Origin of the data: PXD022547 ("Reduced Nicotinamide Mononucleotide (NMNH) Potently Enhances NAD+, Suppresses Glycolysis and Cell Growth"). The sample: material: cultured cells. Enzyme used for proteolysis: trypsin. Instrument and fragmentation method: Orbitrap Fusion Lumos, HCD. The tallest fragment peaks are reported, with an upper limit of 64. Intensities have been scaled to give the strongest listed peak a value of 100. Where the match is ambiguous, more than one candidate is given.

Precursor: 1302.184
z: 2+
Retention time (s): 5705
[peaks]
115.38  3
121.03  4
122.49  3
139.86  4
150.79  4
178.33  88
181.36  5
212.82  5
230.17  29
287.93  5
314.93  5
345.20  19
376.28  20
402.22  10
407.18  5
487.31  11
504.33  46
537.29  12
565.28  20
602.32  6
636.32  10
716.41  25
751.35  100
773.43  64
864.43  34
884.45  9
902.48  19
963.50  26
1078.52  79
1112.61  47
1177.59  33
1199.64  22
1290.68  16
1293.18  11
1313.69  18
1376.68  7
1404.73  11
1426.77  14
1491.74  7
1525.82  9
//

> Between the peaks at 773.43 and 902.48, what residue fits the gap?
It works out to 129.05, which fits glutamate (E) (residue mass 129.04).

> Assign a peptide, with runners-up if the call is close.
(tmt)-DGYADIVDVLNSPLEGPDQK(tmt)
Reliability: 0.99

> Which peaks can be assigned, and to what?
230.17: cleaved tag | 345.20: b1 | 376.28: y1 | 402.22: b2 | 487.31: y2-17 | 504.33: y2 | 537.29: a3 | 565.28: b3 | 636.32: b4 | 716.41: y4 | 751.35: b5 | 773.43: y5 | 864.43: b6 | 902.48: y6 | 963.50: b7 | 1078.52: b8 | 1112.61: y8 | 1177.59: b9 | 1199.64: y9 | 1290.68: b10 | 1293.18: p-18^2+ | 1313.69: y10 | 1404.73: b11 | 1426.77: y11 | 1491.74: b12